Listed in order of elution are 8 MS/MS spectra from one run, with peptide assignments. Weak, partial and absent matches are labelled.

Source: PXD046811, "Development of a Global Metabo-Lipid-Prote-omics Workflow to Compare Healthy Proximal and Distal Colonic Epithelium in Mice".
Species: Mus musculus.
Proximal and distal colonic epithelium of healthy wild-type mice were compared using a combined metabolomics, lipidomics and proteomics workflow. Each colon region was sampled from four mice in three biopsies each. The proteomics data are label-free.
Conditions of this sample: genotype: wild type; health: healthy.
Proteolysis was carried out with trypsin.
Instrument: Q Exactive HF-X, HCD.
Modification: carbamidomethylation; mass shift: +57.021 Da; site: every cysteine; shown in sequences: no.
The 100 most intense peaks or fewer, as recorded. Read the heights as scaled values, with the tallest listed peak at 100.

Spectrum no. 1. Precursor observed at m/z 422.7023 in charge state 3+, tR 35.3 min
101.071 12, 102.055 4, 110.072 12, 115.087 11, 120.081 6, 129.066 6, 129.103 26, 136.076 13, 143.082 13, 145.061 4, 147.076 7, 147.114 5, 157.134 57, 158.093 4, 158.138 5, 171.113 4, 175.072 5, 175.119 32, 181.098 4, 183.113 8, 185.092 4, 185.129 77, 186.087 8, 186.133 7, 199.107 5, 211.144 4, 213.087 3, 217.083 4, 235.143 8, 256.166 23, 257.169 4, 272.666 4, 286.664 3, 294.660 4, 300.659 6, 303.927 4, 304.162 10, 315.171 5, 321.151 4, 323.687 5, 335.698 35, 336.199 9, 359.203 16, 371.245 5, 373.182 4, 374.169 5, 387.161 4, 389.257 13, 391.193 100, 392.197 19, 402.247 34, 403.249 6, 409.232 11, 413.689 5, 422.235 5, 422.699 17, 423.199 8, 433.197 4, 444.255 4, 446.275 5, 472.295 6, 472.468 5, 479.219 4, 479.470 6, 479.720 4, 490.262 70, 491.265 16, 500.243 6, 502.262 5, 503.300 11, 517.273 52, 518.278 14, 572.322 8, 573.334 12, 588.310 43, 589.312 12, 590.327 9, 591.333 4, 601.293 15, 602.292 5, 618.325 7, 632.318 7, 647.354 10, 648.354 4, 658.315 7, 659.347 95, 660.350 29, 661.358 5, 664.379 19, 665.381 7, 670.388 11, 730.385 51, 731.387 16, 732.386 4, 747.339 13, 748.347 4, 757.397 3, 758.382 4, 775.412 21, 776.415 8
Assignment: none found
Some peaks fit a peptide that may have been co-isolated: KFIGGSGQVSER (3+), giving 175.119 = y1 | 304.162 = y2 | 389.257 = b3 | 391.193 = y3 | 446.275 = b4 | 490.262 = y4 | 503.300 = b5 | 590.327 = b6 | 618.325 = y5 | 647.354 = b7 | 775.412 = b8

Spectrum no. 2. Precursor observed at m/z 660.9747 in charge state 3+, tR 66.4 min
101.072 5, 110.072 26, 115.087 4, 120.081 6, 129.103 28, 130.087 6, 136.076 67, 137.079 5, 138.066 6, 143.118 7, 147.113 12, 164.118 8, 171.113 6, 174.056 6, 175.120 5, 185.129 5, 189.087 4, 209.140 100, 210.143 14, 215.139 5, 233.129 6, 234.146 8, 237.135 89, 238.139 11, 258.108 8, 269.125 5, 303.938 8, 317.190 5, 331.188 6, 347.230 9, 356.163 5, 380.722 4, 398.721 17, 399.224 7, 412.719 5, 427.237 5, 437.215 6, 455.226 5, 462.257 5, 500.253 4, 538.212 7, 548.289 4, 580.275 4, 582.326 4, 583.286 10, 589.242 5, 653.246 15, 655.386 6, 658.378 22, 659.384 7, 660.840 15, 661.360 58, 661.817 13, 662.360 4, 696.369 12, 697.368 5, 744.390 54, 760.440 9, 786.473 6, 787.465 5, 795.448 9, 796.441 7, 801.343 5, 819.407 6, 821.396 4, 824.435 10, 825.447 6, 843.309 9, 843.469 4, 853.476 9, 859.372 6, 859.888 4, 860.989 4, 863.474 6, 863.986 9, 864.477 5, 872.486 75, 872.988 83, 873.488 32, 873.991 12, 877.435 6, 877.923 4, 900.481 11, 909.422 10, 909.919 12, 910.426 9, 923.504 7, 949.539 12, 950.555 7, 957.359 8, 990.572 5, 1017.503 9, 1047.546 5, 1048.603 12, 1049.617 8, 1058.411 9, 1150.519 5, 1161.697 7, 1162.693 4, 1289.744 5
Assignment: unassigned
Some peaks fit a peptide that may have been co-isolated: HVPGGGSVQIVYKPVDLSK (3+), giving 147.113 = y1 | 234.146 = y2 | 237.135 = b2 | 347.230 = y3 | 462.257 = y4 | 658.378 = y6 | 786.473 = y7 | 819.407 = b9 | 949.539 = y8 | 1048.603 = y9 | 1289.744 = y11

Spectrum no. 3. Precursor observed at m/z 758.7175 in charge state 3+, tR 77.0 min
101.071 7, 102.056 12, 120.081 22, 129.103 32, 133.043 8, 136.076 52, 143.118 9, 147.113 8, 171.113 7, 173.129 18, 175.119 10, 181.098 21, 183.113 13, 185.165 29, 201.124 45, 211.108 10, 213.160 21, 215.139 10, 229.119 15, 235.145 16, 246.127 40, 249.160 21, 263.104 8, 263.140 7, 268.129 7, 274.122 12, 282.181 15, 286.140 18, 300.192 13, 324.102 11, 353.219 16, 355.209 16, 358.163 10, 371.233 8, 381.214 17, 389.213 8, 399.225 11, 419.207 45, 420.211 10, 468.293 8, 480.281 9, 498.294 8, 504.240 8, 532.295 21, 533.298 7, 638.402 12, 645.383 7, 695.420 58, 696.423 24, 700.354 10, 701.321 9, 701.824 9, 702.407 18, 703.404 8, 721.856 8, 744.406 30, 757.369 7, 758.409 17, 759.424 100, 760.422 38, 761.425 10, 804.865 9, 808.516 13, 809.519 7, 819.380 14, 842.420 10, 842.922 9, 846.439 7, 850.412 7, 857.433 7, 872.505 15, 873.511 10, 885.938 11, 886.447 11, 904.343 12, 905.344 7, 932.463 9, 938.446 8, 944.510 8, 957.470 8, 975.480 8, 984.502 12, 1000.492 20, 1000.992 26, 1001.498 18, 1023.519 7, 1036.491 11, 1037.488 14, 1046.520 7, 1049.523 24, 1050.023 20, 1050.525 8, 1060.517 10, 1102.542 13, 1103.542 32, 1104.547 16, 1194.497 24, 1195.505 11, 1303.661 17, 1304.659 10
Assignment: no confident match

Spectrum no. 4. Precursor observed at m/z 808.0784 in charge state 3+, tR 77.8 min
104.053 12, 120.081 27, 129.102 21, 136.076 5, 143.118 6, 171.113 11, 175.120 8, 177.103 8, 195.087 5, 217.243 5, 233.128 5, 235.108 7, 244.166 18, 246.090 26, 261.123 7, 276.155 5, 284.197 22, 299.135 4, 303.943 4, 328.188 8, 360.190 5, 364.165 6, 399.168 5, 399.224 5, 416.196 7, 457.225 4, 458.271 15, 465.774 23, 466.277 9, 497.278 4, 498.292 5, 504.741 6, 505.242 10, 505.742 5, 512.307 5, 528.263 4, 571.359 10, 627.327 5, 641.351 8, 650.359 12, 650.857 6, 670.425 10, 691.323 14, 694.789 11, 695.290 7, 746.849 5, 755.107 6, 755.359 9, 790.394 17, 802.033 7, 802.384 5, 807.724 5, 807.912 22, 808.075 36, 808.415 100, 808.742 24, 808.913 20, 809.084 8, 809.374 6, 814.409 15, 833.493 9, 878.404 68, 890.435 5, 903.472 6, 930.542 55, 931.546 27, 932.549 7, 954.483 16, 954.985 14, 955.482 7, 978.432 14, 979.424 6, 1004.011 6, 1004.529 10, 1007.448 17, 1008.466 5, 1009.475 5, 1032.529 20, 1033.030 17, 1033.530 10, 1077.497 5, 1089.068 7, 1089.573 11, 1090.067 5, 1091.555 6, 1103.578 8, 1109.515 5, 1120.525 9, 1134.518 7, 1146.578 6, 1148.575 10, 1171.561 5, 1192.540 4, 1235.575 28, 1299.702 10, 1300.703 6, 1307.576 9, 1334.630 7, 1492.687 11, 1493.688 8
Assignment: unassigned

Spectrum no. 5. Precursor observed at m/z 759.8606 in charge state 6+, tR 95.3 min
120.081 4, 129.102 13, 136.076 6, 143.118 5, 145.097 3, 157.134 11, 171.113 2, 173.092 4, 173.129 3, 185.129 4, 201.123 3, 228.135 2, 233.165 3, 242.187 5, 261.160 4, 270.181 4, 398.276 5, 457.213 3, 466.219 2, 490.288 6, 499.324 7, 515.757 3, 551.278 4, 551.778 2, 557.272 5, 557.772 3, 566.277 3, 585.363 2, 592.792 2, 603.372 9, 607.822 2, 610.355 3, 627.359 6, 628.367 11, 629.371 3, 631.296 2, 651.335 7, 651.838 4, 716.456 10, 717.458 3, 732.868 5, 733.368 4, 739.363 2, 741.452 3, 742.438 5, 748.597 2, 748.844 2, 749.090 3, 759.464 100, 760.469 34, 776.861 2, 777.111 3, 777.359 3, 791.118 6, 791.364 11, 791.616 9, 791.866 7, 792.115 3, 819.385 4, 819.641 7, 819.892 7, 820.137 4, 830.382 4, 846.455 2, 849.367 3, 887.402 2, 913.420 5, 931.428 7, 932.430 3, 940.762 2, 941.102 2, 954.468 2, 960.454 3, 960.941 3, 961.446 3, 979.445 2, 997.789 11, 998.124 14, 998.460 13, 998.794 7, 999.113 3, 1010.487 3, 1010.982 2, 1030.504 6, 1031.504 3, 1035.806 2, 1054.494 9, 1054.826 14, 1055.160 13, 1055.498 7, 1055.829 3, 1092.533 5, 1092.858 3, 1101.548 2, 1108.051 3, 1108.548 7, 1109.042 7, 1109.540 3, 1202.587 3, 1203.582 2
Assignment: no reliable match

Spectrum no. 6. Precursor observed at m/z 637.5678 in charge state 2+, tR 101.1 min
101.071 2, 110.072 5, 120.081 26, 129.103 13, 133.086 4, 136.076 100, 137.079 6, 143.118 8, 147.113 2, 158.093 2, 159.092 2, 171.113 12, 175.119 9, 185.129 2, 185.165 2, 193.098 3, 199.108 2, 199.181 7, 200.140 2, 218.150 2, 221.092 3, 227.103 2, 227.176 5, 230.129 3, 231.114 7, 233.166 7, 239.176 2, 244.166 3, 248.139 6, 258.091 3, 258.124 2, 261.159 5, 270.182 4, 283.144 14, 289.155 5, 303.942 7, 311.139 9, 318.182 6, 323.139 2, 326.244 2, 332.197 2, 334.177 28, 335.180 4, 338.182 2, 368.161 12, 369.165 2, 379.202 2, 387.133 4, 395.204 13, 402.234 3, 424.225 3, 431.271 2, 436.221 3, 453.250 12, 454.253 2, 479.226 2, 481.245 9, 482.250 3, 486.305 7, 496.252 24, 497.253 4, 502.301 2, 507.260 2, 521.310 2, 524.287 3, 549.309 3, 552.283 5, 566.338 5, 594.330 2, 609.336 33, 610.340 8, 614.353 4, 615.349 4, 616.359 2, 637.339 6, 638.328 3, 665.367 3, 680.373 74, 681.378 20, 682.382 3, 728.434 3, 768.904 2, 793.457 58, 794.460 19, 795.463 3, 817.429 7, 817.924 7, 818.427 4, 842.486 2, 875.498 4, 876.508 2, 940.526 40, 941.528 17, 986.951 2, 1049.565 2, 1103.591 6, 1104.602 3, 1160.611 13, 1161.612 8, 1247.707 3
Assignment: no reliable match
Some peaks fit a peptide that may have been co-isolated: LGYFLALTGYR (2+), giving 171.113 = b2 | 175.119 = y1 | 334.177 = b3 | 338.182 = y2 | 395.204 = y3 | 481.245 = b4 | 496.252 = y4 | 594.330 = b5 | 609.336 = y5 | 665.367 = b6 | 680.373 = y6 | 793.457 = y7 | 940.526 = y8 | 1103.591 = y9 | 1160.611 = y10

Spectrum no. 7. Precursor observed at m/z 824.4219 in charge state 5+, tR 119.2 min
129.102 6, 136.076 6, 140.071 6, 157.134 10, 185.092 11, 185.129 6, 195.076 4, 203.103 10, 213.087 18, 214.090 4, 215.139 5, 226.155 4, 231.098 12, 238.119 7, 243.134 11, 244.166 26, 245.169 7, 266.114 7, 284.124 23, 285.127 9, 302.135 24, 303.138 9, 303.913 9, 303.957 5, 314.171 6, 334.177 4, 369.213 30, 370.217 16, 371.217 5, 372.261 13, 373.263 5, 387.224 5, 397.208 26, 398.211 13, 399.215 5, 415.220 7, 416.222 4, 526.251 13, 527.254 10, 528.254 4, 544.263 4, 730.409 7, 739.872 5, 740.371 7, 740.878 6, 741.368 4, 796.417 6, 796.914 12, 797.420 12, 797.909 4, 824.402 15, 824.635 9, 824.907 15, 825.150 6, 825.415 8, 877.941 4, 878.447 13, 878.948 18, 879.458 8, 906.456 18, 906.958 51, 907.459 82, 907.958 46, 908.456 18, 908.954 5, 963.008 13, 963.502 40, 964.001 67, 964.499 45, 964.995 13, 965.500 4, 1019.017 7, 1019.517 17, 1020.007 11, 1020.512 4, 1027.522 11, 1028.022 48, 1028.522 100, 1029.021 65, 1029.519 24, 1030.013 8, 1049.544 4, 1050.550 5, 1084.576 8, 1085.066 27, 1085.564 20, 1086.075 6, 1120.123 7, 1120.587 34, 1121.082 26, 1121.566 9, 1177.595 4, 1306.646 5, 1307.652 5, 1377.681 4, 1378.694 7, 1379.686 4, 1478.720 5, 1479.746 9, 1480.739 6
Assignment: unknown

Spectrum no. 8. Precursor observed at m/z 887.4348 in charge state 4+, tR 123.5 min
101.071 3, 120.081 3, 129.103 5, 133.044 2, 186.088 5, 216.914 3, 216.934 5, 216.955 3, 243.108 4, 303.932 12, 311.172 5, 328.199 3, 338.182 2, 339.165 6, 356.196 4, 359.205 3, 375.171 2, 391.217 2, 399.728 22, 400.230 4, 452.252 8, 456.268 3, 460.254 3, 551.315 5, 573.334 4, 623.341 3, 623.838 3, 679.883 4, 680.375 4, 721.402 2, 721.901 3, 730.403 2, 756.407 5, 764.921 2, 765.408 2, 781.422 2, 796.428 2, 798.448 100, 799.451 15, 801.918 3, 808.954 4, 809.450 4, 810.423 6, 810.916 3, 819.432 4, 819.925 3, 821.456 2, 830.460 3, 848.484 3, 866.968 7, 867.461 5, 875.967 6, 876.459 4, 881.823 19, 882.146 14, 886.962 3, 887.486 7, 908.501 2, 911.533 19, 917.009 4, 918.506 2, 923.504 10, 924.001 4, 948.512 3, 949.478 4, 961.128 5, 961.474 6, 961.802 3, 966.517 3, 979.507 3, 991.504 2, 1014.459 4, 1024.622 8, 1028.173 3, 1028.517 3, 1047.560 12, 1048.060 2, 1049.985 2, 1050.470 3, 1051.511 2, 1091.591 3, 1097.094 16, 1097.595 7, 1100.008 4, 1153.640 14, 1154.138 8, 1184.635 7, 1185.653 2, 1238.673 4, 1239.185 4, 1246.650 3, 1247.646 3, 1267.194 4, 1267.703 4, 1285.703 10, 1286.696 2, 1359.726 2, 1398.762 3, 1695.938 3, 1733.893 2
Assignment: no reliable match
Some peaks fit a peptide that may have been co-isolated: QGGLLVNFHPSILTCLLPQLTSPR (3+), giving 186.088 = b2 | 243.108 = b3 | 356.196 = b4 | 359.205 = y3 | 460.254 = y4 | 573.334 = y5 | 798.448 = y7 | 911.533 = y8 | 966.517 = b9 | 1024.622 = y9 | 1695.938 = y15